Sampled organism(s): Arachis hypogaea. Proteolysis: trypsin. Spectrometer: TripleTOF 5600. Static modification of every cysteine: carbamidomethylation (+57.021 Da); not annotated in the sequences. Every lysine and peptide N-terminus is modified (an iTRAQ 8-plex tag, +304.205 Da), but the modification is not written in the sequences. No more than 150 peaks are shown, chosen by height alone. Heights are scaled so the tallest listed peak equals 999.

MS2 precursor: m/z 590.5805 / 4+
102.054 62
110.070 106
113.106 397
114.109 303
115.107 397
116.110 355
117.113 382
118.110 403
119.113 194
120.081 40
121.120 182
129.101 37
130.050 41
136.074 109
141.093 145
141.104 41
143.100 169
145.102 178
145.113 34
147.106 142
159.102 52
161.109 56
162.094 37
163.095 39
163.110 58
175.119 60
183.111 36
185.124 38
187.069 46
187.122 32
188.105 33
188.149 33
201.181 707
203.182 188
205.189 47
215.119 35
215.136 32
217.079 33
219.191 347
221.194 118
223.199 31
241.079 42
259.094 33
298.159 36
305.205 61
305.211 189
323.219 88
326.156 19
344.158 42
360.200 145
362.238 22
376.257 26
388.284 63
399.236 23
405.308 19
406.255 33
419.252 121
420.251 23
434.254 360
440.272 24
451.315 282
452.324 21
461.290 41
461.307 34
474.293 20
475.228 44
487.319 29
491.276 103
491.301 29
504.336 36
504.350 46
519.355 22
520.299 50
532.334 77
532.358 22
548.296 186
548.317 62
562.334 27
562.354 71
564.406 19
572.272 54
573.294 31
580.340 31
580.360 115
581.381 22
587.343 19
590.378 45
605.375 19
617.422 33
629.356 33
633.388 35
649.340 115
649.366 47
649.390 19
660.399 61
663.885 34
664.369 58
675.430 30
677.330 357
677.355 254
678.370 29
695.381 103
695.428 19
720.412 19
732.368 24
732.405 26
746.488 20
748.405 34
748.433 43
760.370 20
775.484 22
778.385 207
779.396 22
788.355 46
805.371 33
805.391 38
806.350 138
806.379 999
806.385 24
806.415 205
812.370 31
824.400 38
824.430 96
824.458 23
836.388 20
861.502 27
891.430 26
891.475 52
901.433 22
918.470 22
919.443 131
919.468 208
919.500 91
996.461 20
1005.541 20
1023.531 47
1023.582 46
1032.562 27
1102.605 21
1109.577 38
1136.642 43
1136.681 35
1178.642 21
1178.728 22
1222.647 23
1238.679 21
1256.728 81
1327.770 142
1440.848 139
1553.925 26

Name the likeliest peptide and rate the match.
EGGEEIIAKEDEK, 99%

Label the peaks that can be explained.
102.054 imm E, 113.106 reporter, 114.109 reporter, 115.107 reporter, 116.110 reporter, 117.113 reporter, 118.110 reporter, 119.113 reporter, 121.120 reporter, 305.211 cleaved tag, 406.255 a_1+, 434.254 b_1+, 451.315 y_1+, 491.276 b_2+, 520.299 a_3+, 548.296 b_3+, 562.354 y_2-H2O+, 580.360 y_2+, 633.388 AKE internal, 649.340 a_4+, 677.330 b_4+, 695.381 y_3+, 778.385 a_5+, 806.379 b_5+, 806.415 y_4-H2O+, 824.430 y_4+, 824.458 b_10-NH3++, 891.475 a_6+, 919.468 b_6+, 1032.562 b_7+, 1256.728 y_5+, 1327.770 y_6+, 1440.848 y_7+, 1553.925 y_8+

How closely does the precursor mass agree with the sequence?
Referenced to the computed m/z of 590.5834, the error is -5.0 ppm.

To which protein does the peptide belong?
Alpha-1,4 glucan phosphorylase (Ahy_A10g047551, A0A445B2U3), residues 555 to 567.